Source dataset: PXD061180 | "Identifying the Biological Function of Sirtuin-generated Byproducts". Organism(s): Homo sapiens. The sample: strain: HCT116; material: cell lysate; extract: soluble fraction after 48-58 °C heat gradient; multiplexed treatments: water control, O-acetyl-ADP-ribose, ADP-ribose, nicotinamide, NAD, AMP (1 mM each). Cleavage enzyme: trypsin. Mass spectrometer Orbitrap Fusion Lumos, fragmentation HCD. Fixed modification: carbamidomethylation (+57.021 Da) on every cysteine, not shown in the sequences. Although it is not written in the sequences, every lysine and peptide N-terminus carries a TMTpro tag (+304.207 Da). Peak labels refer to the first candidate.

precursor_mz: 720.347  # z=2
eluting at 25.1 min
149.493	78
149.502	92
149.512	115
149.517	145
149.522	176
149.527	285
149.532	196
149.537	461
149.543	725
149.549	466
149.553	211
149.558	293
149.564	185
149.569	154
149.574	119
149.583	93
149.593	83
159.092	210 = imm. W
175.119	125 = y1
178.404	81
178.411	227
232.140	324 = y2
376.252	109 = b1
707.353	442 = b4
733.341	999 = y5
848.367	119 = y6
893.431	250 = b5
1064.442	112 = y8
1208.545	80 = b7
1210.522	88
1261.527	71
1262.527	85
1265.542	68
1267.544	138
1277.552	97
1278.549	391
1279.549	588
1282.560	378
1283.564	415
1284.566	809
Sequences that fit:
#1 ASEDWWEGR (0.99)
Calculated mass: 1438.6802 Da | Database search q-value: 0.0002 | Observed mass: 1438.679 Da | Stretches of unproven order: S2-E3, W6-E7